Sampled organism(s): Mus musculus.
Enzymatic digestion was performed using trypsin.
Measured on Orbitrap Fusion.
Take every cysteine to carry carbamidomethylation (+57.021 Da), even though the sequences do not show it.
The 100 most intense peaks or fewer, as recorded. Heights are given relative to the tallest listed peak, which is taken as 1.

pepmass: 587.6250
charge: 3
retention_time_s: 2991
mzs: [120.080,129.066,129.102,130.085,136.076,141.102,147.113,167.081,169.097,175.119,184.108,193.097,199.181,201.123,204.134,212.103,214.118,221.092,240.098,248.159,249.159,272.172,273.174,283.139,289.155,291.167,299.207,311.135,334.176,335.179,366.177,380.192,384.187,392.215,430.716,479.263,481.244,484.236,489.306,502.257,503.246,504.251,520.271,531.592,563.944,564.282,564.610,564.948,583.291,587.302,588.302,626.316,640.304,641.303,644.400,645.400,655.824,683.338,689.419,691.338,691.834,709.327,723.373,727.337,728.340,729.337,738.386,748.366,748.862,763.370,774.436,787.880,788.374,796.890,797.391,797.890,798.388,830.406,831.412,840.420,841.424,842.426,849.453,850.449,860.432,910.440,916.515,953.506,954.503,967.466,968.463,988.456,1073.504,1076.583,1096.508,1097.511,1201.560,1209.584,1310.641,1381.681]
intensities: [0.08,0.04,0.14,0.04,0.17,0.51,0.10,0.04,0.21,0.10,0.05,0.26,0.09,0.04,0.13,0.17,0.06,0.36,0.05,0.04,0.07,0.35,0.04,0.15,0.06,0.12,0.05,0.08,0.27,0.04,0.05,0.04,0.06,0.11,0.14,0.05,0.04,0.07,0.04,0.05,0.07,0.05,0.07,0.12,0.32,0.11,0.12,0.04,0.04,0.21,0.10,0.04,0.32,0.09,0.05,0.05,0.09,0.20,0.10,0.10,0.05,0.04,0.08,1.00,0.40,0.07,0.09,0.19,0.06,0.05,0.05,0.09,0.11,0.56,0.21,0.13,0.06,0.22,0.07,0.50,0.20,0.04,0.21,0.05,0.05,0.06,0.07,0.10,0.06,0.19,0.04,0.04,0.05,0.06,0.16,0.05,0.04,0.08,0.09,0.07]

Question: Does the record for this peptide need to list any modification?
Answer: No modification to report.

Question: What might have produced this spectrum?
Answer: APPNATLEHFYQTSGK - near certain

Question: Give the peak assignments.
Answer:
147.113,y(1)+ +K
204.134,y(2)+ +G
291.167,y(3)+ +S
392.215,y(4)+ +T
520.271,y(5)+ +Q
683.338,y(6)+ +Y
830.406,y(7)+ +F
967.466,y(8)+ +H
484.236,y(8)++
1096.508,y(9)+ +E
1209.584,y(10)+ +L
1310.641,y(11)+ +T
655.824,y(11)++
1381.681,y(12)+ +A
691.338,y(12)++
748.366,y(13)++ +N
796.890,y(14)++ +P
531.592,y(14)+++
563.944,y(15)+++ +P
169.097,b(2)+ +AP
380.192,b(4)+ +PN
129.102,y(1)-H2O+
130.085,y(1)-NH3+
503.246,y(5)-NH3+
787.880,y(14)-H2O++
788.374,y(14)-NH3++
727.337,b(13)-NH3++
141.102,a(2)+
184.108,internal-PN-CO
212.103,internal-PN
283.139,internal-PNA
384.187,internal-PNAT
481.244,internal-TLEH
626.316,internal-PNATLE
120.080,immonium F
136.076,immonium Y
564.282,y(15)+++ isotope
691.834,y(12)++ isotope
748.862,y(13)++ isotope
797.391,y(14)++ isotope
797.890,y(14)++ 2nd isotope
798.388,y(14)++ 3rd isotope
831.412,y(7)+ isotope
968.463,y(8)+ isotope
1097.511,y(9)+ isotope
Probably mixed in: GYLISGSSYAR [z=2] - y(1)+ 175.119, b(2)+ 221.092, b(3)+ 334.176, y(6)+ 640.304, y(8)+ 840.420, y(9)+ 953.506